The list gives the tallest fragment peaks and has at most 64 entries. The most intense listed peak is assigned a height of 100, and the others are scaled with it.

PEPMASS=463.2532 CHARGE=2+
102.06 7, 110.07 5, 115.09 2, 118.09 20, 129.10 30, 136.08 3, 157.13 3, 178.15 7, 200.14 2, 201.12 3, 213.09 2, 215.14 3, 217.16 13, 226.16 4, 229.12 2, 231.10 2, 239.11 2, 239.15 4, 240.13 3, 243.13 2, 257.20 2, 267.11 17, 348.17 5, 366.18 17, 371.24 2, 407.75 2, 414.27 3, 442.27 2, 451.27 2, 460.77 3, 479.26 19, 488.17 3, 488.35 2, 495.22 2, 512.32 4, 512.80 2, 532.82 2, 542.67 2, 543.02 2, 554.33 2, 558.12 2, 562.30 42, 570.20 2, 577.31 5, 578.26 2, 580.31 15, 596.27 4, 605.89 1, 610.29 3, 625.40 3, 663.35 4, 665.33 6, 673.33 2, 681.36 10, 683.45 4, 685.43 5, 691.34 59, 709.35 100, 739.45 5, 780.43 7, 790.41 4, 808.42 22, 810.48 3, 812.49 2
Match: HEVLTEVV
Chance of being right: 99%
Formula: C41H68N10O14
Monoisotopic mass: 924.4916 Da
Bond coverage: 6 of 7
Source protein: Terminal nucleotidyltransferase 5C (TENT5C, Q5VWP2)
Taxon: Homo sapiens
Precursor neutral mass: 924.492 Da
Stretches of unproven order: H1-E2
Interpreted peaks: imm. E (102.06), imm. H (110.07), y_1+ (118.09), internal-EV-CO (201.12), internal-TE-H2O (213.09), internal-LT (215.14), y_2+ (217.16), internal-EV (229.12), internal-TE (231.10), a_2+ (239.11), b_4++ (240.13), b_2+ (267.11), b_3-H2O+ (348.17), b_3+ (366.18), a_4+ (451.27), b_4+ (479.26), b_5-H2O+ (562.30), b_5+ (580.31), a_6+ (681.36), b_6-H2O+ (691.34), b_6+ (709.35), a_7+ (780.43), b_7-H2O+ (790.41), b_7+ (808.42)

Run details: Sampled organism(s): Homo sapiens. No digest: the peptides were measured without adding a protease. Instrument | Q Exactive HF.